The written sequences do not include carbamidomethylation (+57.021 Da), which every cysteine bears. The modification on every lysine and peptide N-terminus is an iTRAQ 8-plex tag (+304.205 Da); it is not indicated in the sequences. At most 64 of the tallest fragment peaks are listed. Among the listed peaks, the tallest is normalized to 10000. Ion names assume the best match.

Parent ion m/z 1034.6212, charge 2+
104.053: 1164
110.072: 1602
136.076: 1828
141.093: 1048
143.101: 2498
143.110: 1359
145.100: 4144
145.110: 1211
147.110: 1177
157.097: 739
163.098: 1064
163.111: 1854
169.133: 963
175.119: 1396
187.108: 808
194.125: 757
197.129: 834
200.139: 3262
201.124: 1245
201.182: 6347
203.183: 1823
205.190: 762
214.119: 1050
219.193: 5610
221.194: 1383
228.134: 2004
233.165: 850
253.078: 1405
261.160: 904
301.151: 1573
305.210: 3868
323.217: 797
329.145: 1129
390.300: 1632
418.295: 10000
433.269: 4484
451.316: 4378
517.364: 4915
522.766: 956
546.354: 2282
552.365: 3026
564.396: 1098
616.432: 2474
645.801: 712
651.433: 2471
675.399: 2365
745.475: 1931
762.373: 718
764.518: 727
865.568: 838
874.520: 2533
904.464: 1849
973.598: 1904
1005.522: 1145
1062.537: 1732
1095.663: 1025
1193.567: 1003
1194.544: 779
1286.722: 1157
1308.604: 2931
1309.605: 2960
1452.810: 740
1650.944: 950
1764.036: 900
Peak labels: {"whole tag": 305.210, "a1": 390.300, "b1": 418.295, "y1": 451.316, "b2": 517.364, "y2": 552.365, "b3": 616.432, "y3": 651.433, "b4": 745.475, "y4": 764.518, "y5": 865.568, "b5": 874.520, "y7": 1095.663, "b9-H2O": 1286.722, "y10": 1452.810, "y12": 1650.944}
Proposed sequence: IVVEEVTETIVTK, almost certain, 99%
PTMs: only the fixed ones; Molecular formula: C79[13C]14H162N20[15N]2O29; Theoretical neutral mass: 2067.2288 Da; Source protein: Putative ribosome-binding protein 1-like isoform X11 (C7M84_012482, A0A423UA04); Residues: 108-120; Organism: Penaeus vannamei; Neutral mass: 2067.228 Da; Cleavage: one end was not made by the enzyme

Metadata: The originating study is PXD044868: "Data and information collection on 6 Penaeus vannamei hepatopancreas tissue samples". Sampled organism(s): Penaeus vannamei. The sample: material: hepatopancreas; treatment: white spot syndrome virus infection; time: 12 h post infection. The digesting enzyme was trypsin. Mass spectrometer used: Q Exactive HF.